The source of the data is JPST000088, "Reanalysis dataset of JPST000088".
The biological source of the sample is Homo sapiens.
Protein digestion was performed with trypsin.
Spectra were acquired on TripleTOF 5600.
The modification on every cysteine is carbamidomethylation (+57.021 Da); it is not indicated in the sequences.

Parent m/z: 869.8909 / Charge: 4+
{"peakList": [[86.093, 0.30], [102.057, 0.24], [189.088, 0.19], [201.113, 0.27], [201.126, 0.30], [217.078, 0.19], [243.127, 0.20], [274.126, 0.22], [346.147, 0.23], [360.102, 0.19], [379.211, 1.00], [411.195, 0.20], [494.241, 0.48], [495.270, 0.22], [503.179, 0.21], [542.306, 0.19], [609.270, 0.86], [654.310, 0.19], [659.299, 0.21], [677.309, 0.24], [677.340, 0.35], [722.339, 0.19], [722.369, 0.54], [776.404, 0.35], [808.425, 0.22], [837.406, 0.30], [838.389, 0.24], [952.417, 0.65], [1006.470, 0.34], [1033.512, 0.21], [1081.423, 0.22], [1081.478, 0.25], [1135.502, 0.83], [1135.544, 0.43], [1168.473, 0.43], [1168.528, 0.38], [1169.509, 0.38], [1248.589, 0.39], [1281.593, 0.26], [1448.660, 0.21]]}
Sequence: KADYQAVDDEIEANLEEFDISEDDIDDGFR
Confidence: 0.90
Could also be: none close
Chemical formula: C148H218N36O61 | Precursor error: +8.1 ppm | Backbone bonds with an ion: 15 of 29 | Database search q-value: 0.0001 | Species: Homo sapiens | Precursor neutral mass: 3475.534 Da | Order taken from the database: K1-A6, E12-A13, N14-L15, E16-D19, G28-R30
Assigned peaks: 102.057 (imm. E), 201.126 (int. IS), 379.211 (y3+), 494.241 (y4+), 609.270 (y5+), 677.340 (b6+), 722.339 (y6+), 776.404 (b7+), 838.389 (b15++), 952.417 (y8+), 1006.470 (b9+), 1081.423 (y9+), 1135.502 (b10+), 1168.473 (y10+), 1248.589 (b11+), 1281.593 (y11+), 1448.660 (b13+)